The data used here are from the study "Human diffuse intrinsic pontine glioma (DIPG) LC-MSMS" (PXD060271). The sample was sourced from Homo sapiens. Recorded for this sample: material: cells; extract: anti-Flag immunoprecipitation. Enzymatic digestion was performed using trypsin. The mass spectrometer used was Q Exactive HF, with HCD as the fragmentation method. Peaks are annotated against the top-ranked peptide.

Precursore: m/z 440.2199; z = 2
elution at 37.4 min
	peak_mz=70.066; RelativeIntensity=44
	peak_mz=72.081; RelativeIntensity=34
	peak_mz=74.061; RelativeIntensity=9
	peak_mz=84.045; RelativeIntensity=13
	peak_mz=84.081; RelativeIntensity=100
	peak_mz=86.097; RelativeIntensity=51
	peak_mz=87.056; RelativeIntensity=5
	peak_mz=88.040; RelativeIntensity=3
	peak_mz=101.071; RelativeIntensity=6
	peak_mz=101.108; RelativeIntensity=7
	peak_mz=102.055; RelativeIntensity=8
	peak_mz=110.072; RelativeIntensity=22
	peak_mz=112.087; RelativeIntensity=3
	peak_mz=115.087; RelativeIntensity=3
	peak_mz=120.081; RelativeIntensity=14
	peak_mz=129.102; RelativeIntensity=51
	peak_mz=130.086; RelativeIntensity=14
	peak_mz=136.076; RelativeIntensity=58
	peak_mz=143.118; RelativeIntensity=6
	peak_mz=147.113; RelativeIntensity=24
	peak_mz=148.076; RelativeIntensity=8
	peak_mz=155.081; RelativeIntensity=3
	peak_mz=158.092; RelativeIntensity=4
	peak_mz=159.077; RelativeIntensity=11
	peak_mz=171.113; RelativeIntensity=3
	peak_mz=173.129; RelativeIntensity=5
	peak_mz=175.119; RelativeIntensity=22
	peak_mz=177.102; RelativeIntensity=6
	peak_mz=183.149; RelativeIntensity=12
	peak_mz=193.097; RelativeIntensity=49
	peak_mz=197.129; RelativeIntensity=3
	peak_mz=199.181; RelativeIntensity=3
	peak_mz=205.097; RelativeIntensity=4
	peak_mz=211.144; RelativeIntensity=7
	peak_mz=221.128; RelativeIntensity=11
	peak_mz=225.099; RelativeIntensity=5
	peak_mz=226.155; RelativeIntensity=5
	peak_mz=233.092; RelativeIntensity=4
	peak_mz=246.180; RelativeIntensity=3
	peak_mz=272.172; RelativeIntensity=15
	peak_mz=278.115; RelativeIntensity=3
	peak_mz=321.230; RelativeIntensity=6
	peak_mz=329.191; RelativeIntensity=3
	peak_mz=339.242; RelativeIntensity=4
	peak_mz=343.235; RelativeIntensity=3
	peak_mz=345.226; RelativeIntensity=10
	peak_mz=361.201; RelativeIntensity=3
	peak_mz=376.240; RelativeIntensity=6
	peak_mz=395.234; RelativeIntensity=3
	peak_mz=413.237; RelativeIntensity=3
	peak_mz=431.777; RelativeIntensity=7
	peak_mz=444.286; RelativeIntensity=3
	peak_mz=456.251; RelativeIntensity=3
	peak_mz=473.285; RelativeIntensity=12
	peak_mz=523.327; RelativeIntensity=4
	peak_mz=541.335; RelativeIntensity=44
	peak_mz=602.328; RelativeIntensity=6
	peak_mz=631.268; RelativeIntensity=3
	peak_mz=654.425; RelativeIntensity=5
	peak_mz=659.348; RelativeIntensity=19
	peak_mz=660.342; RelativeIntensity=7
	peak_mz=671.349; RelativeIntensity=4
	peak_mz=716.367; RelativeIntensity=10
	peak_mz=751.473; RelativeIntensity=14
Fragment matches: 175.119 = y1 +R, 345.226 = y3 +GL, 473.285 = y4 +Q, 602.328 = y5 +E, 659.348 = y6 +G, 278.115 = b2 +[Carbamidomethyl]-YG, 158.092 = y1-NH3, 193.097 = a1, 84.045 = immonium E-H2O, 86.097 = immonium L/I, 101.071 = immonium Q, 102.055 = immonium E, 112.087 = immonium R-NH3, 136.076 = immonium Y
Putative IDs:
#1 [Carbamidomethyl]-YGEQGLR: 70%
Observed mass: 878.425 Da